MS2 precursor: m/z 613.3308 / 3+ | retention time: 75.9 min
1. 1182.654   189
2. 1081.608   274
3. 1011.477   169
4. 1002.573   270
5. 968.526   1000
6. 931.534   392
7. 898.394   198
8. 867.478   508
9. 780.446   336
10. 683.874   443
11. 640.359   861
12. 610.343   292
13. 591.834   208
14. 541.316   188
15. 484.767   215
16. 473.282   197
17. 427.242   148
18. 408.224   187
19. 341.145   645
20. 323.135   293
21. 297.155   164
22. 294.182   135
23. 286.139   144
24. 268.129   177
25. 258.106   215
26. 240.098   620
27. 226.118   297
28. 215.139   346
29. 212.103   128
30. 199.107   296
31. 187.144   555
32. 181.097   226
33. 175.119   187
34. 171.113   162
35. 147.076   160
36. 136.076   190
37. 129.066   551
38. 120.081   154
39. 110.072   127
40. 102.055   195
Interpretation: EQTLSPTITSGLHNIAR [0.99]
Mods: none | Elemental formula: C78H132N24O27 | Theoretical neutral mass: 1836.9694 Da | Mass error: +0.6 ppm | Intensity explained: 70% | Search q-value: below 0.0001 | Source protein: Protein transport protein Sec31A (SEC31A, O94979) | Precursor neutral mass: 1836.971 Da | Order not fixed by the main ion series: E1-Q2, T3-L4, G11-L12, N14-A16
Identified fragments:
1. 1182.654   189 <y11>
2. 1081.608   274 <y10>
3. 1011.477   169 <unassigned>
4. 1002.573   270 <unassigned>
5. 968.526   1000 <y9>
6. 931.534   392 <unassigned>
7. 898.394   198 <unassigned>
8. 867.478   508 <y8>
9. 780.446   336 <y7>
10. 683.874   443 <y13^2>
11. 640.359   861 <y12^2>
12. 610.343   292 <y5>
13. 591.834   208 <y11^2>
14. 541.316   188 <unassigned>
15. 484.767   215 <y9^2>
16. 473.282   197 <y4>
17. 427.242   148 <unassigned>
18. 408.224   187 <unassigned>
19. 341.145   645 <b3-18>
20. 323.135   293 <unassigned>
21. 297.155   164 <unassigned>
22. 294.182   135 <unassigned>
23. 286.139   144 <internal SPT>
24. 268.129   177 <internal SPT-18>
25. 258.106   215 <b2>
26. 240.098   620 <b2-18>
27. 226.118   297 <unassigned>
28. 215.139   346 <internal TL>
29. 212.103   128 <unassigned>
30. 199.107   296 <internal PT>
31. 187.144   555 <internal TL-28>
32. 181.097   226 <internal PT-18>
33. 175.119   187 <y1>
34. 171.113   162 <internal GL>
35. 147.076   160 <unassigned>
36. 136.076   190 <unassigned>
37. 129.066   551 <unassigned>
38. 120.081   154 <unassigned>
39. 110.072   127 <immonium H>
40. 102.055   195 <a1>

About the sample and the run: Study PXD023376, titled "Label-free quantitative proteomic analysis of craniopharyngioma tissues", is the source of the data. Species of origin: Homo sapiens. The protein sample was treated with trypsin for digestion. Instrument and fragmentation method: Q Exactive Plus, HCD.